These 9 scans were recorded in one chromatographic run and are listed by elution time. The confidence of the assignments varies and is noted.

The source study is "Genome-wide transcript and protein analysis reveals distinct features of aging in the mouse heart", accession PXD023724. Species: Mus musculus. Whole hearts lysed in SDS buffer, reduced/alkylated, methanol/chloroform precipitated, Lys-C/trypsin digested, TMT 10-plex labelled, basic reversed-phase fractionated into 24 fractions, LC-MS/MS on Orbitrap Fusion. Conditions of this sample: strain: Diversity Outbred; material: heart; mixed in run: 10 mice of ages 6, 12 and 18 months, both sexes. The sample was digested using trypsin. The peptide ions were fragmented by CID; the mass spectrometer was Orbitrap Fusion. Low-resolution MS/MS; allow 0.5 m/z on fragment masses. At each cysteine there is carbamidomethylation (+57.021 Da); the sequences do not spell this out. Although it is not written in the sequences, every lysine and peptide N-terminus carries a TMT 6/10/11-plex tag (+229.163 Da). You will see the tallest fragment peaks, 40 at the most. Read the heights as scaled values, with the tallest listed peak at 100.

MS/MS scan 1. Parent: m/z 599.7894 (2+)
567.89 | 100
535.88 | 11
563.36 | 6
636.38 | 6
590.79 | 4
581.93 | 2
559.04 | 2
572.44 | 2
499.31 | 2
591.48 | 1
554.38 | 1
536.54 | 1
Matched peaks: y5 at 636.38, b3 +AM(+15.99)D at 563.36, precursor-H2O++ at 590.79
What it could be: {"AM(+15.99)DNM(+15.99)TVR": "low, 60%"}
Neutral mass: 1197.564 Da

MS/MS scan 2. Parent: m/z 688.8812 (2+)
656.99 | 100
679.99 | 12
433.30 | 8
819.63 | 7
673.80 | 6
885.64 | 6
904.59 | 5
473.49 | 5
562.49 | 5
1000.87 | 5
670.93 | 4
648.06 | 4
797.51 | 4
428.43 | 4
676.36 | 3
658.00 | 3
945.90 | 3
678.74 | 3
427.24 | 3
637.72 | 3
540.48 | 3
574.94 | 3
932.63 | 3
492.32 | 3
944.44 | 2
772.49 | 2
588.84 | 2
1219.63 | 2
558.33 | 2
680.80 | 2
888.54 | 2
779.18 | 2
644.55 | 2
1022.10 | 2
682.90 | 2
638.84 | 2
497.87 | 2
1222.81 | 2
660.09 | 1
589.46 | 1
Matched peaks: y2 +PK at 473.49, y6 at 885.64, b2 +M(+15.99)D at 492.32, b6 at 904.59, precursor-H2O++ at 679.99
What it could be: {"M(+15.99)DLQGNPK": "high, 90%"}
Molecular formula: C53[13C]8H103N13[15N]2O18S
Backbone bonds with an ion: 2 of 7
Protein's organism: Mus musculus
Neutral mass: 1375.748 Da

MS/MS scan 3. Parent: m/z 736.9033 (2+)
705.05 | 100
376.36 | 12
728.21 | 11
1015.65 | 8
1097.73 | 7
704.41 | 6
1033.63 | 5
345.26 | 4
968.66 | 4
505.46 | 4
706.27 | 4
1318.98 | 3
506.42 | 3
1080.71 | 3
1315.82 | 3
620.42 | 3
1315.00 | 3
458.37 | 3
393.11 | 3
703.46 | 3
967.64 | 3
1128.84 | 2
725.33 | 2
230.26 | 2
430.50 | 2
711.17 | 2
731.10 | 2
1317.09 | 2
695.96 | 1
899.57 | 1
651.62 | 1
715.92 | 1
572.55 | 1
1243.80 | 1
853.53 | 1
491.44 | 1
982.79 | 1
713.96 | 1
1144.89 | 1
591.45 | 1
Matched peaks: y1 +K at 376.36, y2 +D at 491.44, y3 +E at 620.42, y6 +SLM(+15.99) at 967.64, y7 +L at 1080.71, b1 +Y at 393.11, b5 at 853.53, b7 +ED at 1097.73, precursor-H2O++ at 728.21
What it could be: {"YLSLM(+15.99)EDK": "very high, 99%"}
Molecular formula: C60[13C]8H111N11[15N]2O20S
Backbone bonds with an ion: 5 of 7
Protein's organism: Mus musculus
Neutral mass: 1471.792 Da

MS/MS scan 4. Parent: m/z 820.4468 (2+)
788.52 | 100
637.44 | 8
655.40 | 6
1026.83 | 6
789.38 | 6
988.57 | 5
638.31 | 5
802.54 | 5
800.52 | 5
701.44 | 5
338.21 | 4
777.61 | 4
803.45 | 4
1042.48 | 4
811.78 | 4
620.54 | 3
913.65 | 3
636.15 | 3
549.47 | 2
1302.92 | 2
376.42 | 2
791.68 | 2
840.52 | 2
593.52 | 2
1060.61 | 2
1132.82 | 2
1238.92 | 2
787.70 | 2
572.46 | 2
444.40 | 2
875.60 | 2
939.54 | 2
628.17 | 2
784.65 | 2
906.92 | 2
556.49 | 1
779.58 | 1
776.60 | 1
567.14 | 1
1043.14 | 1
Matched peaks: y2 +YR at 338.21, y6 at 840.52, y10++ at 655.40, b2 +TL at 444.40, b3 +Q at 572.46, b4 +E at 701.44, b5 +V at 800.52, b6 +L at 913.65, b7 +I at 1026.83, b9 +M(+15.99)E at 1302.92
What it could be: {"TLQEVLIM(+15.99)EYR": "high, 90%"}
Molecular formula: C70[13C]4H123N16[15N]O22S
Backbone bonds with an ion: 8 of 10
Protein's organism: Mus musculus
Neutral mass: 1638.879 Da

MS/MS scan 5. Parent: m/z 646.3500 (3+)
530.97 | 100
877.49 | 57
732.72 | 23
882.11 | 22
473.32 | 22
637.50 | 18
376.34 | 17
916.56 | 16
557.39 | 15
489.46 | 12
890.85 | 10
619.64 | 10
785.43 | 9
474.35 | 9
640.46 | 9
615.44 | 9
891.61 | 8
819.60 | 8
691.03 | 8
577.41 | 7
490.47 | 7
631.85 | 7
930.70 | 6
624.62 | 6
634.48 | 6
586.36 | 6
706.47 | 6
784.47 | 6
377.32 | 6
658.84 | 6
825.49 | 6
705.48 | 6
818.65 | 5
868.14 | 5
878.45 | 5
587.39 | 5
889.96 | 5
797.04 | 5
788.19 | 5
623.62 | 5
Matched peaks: y5 at 557.39, y9++ at 530.97, y14++ at 797.04, b2 +DQ at 473.32, b4 +AA at 615.44, b6 +FD at 877.49, b10++ at 691.03, b13++ +PTA at 825.49, b14++ +L at 882.11, precursor-H2O+++ at 640.46, b6 13C at 878.45
What it could be: {"DQAAFDLSFRPTALR": "very high, 99%"}
Molecular formula: C84[13C]4H138N23[15N]O25
Backbone bonds with an ion: 7 of 14
Protein's organism: Mus musculus
Neutral mass: 1936.028 Da

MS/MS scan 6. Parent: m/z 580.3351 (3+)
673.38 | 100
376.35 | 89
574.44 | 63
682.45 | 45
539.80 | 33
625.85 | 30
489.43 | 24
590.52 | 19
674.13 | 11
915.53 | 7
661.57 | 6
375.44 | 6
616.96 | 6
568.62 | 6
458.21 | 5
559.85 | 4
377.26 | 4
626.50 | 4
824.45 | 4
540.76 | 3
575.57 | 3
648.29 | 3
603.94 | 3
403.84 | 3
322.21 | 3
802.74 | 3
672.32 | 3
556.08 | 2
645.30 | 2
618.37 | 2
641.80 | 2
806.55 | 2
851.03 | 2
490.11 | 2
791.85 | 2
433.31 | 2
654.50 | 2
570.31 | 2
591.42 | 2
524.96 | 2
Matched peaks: y1 +K at 376.35, y2 +I at 489.43, y3 +T at 590.52, y4 +A at 661.57, b6 at 915.53, b7++ +Y at 539.80, b9++ +AT at 625.85, b10++ +I at 682.45, y5-H2O at 806.55, y5-H2O++ at 403.84, b9-H2O++ at 616.96, b4 or b10-H2O++ at 673.38, precursor-H2O+++ at 574.44, y1 13C at 377.26, y3 13C at 591.42
What it could be: {"SQIDELYATIK": "very high, 99%"}
Molecular formula: C73[13C]8H133N15[15N]2O24
Backbone bonds with an ion: 5 of 10
Protein's organism: Mus musculus
Neutral mass: 1737.983 Da

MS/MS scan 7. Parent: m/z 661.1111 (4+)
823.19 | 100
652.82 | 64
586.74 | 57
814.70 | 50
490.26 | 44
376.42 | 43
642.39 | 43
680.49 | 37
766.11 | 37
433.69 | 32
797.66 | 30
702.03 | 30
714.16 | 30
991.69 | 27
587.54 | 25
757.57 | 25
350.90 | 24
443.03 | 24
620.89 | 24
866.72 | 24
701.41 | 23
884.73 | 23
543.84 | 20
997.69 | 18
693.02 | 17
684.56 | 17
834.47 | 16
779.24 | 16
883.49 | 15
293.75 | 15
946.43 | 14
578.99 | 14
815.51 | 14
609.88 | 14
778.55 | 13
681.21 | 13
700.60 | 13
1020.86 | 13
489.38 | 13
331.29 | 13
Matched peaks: y1 +K at 376.42, y2 +I at 489.38, y3 +P at 586.74, y4 +N at 700.60, y4++ at 350.90, y10++ at 701.41, y11++ +E at 766.11, y12++ +N at 823.19, b4 at 684.56, b5 +I at 797.66, b6 +S at 884.73, b7 +I at 997.69, b9++ +NE at 620.89, b6-H2O at 866.72, y3 13C at 587.54
What it could be: {"FPPLISINENDPDLM(+15.99)NPIK": "very high, 99%"}
Molecular formula: C114[13C]8H195N25[15N]2O35S
Backbone bonds with an ion: 10 of 18
Neutral mass: 2640.415 Da

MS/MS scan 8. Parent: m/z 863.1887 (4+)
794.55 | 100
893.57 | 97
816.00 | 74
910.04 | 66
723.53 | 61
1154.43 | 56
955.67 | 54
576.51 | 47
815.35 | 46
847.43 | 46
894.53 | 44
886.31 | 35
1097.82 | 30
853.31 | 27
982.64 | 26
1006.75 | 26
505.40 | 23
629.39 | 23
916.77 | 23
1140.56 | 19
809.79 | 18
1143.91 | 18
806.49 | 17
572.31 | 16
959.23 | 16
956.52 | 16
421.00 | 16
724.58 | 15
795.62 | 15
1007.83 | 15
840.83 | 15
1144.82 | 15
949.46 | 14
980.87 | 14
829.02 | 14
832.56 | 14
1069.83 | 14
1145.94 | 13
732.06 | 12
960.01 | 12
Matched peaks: y2 +EK at 505.40, y3 +A at 576.51, y4 +F at 723.53, y5 +A at 794.55, y6 +V at 893.57, y7 +I at 1006.75, y8 +H at 1143.91, y14++ at 886.31, b5++ at 421.00, b13++ at 955.67, b16++ +LNG at 1097.82, b17++ +I at 1154.43, b19+++ +HI at 853.31, b21+++ +VA at 910.04, b22+++ +F at 959.23, b23+++ +A at 982.64, y4 13C at 724.58, y5 13C at 795.62, y6 13C at 894.53, y7 13C at 1007.83, y8 13C at 1144.82
What it could be: {"LRPEDM(+15.99)FETWEDDLNGIHIVAFAEK": "high, 90%"}
Molecular formula: C150[13C]8H239N35[15N]2O47S
Backbone bonds with an ion: 11 of 24
Protein's organism: Mus musculus
Neutral mass: 3448.726 Da

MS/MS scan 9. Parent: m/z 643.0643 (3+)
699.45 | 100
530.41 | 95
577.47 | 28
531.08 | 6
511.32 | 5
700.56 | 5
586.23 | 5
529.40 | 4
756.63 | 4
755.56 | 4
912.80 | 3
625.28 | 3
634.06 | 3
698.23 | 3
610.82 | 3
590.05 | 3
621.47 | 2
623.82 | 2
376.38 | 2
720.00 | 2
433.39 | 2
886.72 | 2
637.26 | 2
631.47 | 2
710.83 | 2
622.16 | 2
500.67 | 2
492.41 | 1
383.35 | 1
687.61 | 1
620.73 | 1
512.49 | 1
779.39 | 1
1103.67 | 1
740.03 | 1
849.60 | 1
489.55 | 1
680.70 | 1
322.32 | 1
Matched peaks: y1 +K at 376.38, y3 +PG at 530.41, y5 +LI at 756.63, y10++ at 621.47, b6 at 912.80, b11++ at 699.45, b9-H2O++ at 577.47, b10-H2O++ at 634.06
What it could be: {"EVDILISTALIPGK": "high, 95%"}
Molecular formula: C83[13C]8H157N17[15N]2O25
Backbone bonds with an ion: 5 of 13
Protein's organism: Mus musculus
Neutral mass: 1926.171 Da